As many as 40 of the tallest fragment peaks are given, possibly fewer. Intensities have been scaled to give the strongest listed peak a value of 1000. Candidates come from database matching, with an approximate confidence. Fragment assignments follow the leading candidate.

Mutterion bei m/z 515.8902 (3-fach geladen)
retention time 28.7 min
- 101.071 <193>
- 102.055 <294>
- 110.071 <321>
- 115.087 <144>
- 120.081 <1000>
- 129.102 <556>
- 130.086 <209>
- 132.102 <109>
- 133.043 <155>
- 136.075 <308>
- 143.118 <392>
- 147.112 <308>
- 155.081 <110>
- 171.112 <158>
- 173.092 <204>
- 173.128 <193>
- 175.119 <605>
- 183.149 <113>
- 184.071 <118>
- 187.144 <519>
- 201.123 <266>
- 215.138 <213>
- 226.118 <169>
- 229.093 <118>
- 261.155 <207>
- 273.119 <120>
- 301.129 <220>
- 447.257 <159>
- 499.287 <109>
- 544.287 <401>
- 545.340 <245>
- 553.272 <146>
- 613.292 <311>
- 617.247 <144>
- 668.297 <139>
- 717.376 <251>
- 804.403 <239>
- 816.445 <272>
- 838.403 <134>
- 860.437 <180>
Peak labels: [(175.119, "y1"), (553.272, "y4"), (668.297, "y5"), (301.129, "b2"), (617.247, "b5"), (110.071, "immonium H"), (120.081, "immonium F"), (133.043, "immonium C(cam)"), (136.075, "immonium Y")]
Candidate: YHVGC(cam)FNDNTYR
Confidence: probable, 85%
Could also be: none of these (outside chance, 15%)
Mods: carbamidomethylation on C5
Calculated mass: 1544.6467 Da
Explained intensity: 30%
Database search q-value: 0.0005
Protein match: Uncharacterized protein LOC116302554 (LOC116302554, A0A6P8IME2)
Protein positions: 114-125
Measured neutral mass: 1544.649 Da

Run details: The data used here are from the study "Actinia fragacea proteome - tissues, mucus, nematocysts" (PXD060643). This sample is of Actinia fragacea origin. The peptides result from digestion with trypsin. Measured on Q Exactive HF.